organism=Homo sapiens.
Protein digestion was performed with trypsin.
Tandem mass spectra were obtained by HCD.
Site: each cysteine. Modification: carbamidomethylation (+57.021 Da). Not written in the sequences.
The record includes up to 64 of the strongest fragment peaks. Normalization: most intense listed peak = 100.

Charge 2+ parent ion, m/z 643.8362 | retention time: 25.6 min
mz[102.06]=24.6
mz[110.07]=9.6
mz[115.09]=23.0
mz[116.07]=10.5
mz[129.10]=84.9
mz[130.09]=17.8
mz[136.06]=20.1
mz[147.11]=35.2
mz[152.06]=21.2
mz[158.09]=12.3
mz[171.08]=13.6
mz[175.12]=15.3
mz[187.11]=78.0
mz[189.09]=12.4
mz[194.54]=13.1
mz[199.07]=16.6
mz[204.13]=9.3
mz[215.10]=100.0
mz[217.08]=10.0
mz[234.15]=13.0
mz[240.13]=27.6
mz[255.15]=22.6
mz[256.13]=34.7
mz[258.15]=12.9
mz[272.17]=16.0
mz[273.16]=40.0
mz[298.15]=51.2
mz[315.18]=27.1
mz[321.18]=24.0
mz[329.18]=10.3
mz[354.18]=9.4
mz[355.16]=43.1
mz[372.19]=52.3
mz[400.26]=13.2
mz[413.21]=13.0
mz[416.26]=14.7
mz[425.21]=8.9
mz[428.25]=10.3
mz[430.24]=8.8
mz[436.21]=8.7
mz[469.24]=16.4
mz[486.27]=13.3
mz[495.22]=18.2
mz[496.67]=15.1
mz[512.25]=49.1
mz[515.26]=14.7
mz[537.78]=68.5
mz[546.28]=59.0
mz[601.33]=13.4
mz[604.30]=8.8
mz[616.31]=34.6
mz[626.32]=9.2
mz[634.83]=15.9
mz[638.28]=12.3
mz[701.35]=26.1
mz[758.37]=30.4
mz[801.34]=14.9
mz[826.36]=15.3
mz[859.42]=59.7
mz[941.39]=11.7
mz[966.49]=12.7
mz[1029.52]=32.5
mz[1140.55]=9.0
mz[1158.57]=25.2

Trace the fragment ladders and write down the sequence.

Precursor m/z 643.8362 at 2+ works out to 1285.658 Da neutral mass.

We read the y series from the C-terminus, starting from water plus a proton (19.018):
y1 147.11: +128.09 = K
y2 234.15: +87.04 = S
y3 321.18: +87.03 = S
y4 436.21: +115.03 = D
y6 604.30: +168.09 = perhaps A + P (order unknown)
y7 701.35: +97.05 = P
y8 758.37: +57.02 = G
y9 859.42: +101.05 = T
y11 1029.52: +170.10 = perhaps A + V, or G + L/I (order unknown)
y12 1158.57: +129.05 = E
Mass difference, last y ion to MH+: 128.10 = K

Starting from a proton (1.007), the b series reads from the N-terminus:
b2 258.15: +257.14 = perhaps E + K, or R + T (order unknown)
b4 428.25: +170.10 = perhaps A + V, or G + L/I (order unknown)
b? 966.49: +538.24 = a gap, left open
b? 1140.55: +174.06 = perhaps S + S
From the last b ion to the whole peptide (MH+, less water): 128.10 = K

These steps get as far as KE[170.10]TGP[168.09]DSSK, leaving the gaps open.

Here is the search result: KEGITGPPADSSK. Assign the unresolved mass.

170.10 = GI (calculated 170.106)
168.09 = PA (calculated 168.090)
The whole peptide comes to 1285.651 Da, against 1285.658 measured.

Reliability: 99%
Assigned peaks: 129.10: y1-H2O, 859.42: y9, 147.11: y1, 256.13: int(TGP), 1029.52: y11, 758.37: y8, 240.13: b2-H2O, 701.35: y7, 1158.57: y12, 102.06: imm E, 321.18: y3, 130.09: y1-NH3, 634.83: prec-H2O^2, 515.26: y11^2, 400.26: a4, 234.15: y2, 258.15: b2, 966.49: b10, 329.18: int(GITG), 428.25: b4, 1140.55: b12, 604.30: y6, 436.21: y4